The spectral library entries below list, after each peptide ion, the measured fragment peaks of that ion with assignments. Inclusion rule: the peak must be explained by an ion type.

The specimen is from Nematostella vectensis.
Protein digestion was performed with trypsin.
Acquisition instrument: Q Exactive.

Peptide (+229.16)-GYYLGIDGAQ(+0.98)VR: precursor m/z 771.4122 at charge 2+
112.087   10 [R-NH3 immonium]
136.075   17 [Y immonium]
158.092   12 [y1-NH3]
175.118   56 [y1]
230.169   100 [intact tag]
257.159   7 [y2-NH3]
274.186   37 [y2]
287.190   12 [b1]
300.154   9 [int. AQ(+0.98)V]
422.258   12 [a2]
450.254   14 [b2]
531.288   43 [y5]
585.321   8 [a3]
613.318   19 [b3]
698.404   5 [a4]
726.401   15 [b4]
783.421   17 [b5]
816.417   8 [y8]
868.511   4 [a6]
896.503   6 [b6]
929.499   6 [y9]
1011.533   21 [b7]
1068.555   4 [b8]
1092.560   6 [y10]
1139.579   8 [b9]
1268.639   13 [b10]
Match probability: 99%

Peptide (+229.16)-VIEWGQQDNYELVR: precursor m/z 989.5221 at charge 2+
101.071   3 [Q immonium]
102.055   2 [E immonium]
112.087   3 [R-NH3 immonium]
136.076   14 [Y immonium]
158.092   4 [y1-NH3]
175.118   39 [y1]
230.170   100 [intact tag]
257.161   4 [y2-NH3]
274.187   3 [y2]
301.243   32 [a1]
329.238   51 [b1]
370.244   3 [y3-NH3]
387.271   8 [y3]
414.327   3 [a2]
442.321   26 [b2]
543.370   5 [a3]
679.376   3 [y5]
729.448   4 [a4]
757.442   8 [b4]
776.390   3 [y6-NH3]
793.418   26 [y6]
814.464   5 [b5]
908.448   3 [y7]
942.523   6 [b6]
1036.504   3 [y8]
1185.602   5 [b8]
1221.573   9 [y10]
1299.652   3 [b9]
1407.656   9 [y11]
1519.685   3 [y12-NH3]
1536.703   5 [y12]
1649.790   6 [y13]
Match probability: 90%

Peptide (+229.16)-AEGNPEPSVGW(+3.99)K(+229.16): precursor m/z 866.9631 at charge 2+
102.055   2 [E immonium]
159.091   4 [W immonium]
230.169   100 [intact tag]
273.211   7 [a1]
301.206   16 [b1]
376.274   28 [y1]
402.254   7 [a2]
430.248   19 [b2]
487.269   13 [b3]
531.257   5 [int. PSVGW(+3.99)]
566.349   4 [y2]
573.316   12 [a4]
601.312   38 [b4]
623.368   21 [y3]
698.362   3 [b5]
722.439   4 [y4]
799.411   7 [a6]
827.405   20 [b6]
906.521   43 [y6]
1035.562   2 [y7]
1132.615   15 [y8]
Match probability: 90%

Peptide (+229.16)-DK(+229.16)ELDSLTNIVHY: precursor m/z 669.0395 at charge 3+
102.055   5 [E immonium]
110.071   100 [H immonium]
136.075   5 [Y immonium]
200.138   3 [int. NI-CO]
209.139   2 [int. VH-CO]
216.097   3 [int. TN]
228.133   4 [int. NI]
230.170   17 [intact tag]
237.134   8 [int. VH]
301.129   12 [y2-H2O]
319.139   48 [y2]
345.196   4 [b1]
416.251   5 [b3++]
418.206   3 [y3]
472.793   4 [b4++]
1059.604   29 [b5]
1146.636   22 [b6]
1259.720   20 [b7]
1342.757   32 [b8-H2O]
1360.766   27 [b8]
1446.818   8 [a9]
1456.800   24 [b9-H2O]
1474.809   85 [b9]
1559.891   6 [a10]
1569.873   2 [b10-H2O]
1587.888   10 [b10]
1668.938   2 [b11-H2O]
1686.958   5 [b11]
Match probability: 99%

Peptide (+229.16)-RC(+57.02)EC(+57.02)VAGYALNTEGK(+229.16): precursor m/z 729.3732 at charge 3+
102.055   4 [E immonium]
133.043   4 [C(cam) immonium]
136.075   41 [Y immonium]
157.133   4 [int. AL-CO]
185.128   4 [int. AL]
188.102   3 [int. NT-CO]
193.096   3 [int. GY-CO]
198.086   3 [int. NT-H2O]
203.102   3 [int. TE-CO]
216.097   6 [int. NT]
221.091   5 [int. GY]
228.133   6 [int. LN]
230.169   41 [intact tag]
231.097   3 [int. TE]
235.107   3 [int. YA]
292.128   6 [int. AGY]
376.274   19 [y1]
386.271   2 [b1]
409.677   2 [b4-NH3++]
433.295   65 [y2]
459.210   2 [b5-NH3++]
494.729   3 [b6-NH3++]
544.327   8 [y3-H2O]
562.337   40 [y3]
645.378   3 [y4-H2O]
657.337   6 [b3-H2O]
663.385   38 [y4]
675.342   12 [b3]
723.366   3 [precursor-H2O+++]
759.416   12 [y5-H2O]
760.400   16 [y5-NH3]
777.427   44 [y5]
807.376   7 [a4]
818.347   4 [b4-NH3]
835.372   16 [b4]
873.484   7 [y6-NH3]
890.511   17 [y6]
906.445   28 [a5]
917.413   3 [b5-NH3]
934.439   14 [b5]
944.521   3 [y7-NH3]
961.550   9 [y7]
977.481   10 [a6]
988.455   3 [b6-NH3]
1005.477   20 [b6]
1034.502   6 [a7]
1045.469   12 [b7-NH3]
1062.498   84 [b7]
1197.565   59 [a8]
1208.534   2 [b8-NH3]
1225.560   96 [b8]
1252.675   2 [y10]
1268.601   33 [a9]
1279.563   2 [b9-NH3]
1296.597   100 [b9]
1381.685   13 [a10]
1409.680   20 [b10]
1523.721   26 [b11]
1606.755   2 [b12-H2O]
1753.810   3 [b13]
Match probability: 99%